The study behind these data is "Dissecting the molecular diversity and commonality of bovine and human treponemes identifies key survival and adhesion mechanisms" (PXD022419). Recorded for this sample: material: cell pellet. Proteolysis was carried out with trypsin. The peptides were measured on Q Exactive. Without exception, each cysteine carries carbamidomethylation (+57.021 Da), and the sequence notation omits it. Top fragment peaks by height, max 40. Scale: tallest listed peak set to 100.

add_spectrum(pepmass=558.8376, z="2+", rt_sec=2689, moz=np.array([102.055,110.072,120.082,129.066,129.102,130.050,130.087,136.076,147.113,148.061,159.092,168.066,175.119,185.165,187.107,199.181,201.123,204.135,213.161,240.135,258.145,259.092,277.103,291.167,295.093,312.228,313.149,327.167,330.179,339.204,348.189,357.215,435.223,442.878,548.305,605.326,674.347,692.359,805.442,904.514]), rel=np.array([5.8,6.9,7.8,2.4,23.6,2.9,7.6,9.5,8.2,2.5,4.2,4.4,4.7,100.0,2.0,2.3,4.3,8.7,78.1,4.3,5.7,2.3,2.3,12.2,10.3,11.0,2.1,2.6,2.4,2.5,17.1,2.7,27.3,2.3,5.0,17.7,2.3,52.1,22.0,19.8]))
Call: LVVISGLSGSGK [99%]
PTMs: none
Formula: C49H89N13O16
Calculated monoisotopic mass: 1115.6550 Da
Intensity explained: 85%
Bond coverage: 10 of 11
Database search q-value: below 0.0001
Order not fixed by the main ion series: L1-V2
Fragment ions: 147.11 [y1] | 204.14 [y2] | 291.17 [y3] | 348.19 [y4] | 435.22 [y5] | 548.31 [y6] | 605.33 [y7] | 692.36 [y8] | 805.44 [y9] | 904.51 [y10] | 213.16 [b2] | 312.23 [b3] | 129.10 [y1-H2O] | 130.09 [y1-NH3] | 187.11 [y2-NH3] | 330.18 [y4-H2O] | 674.35 [y8-H2O] | 185.17 [a2] | 201.12 [int. IS] | 240.14 [int. ISG-H2O] | 258.15 [int. ISG] | 357.22 [int. VISG]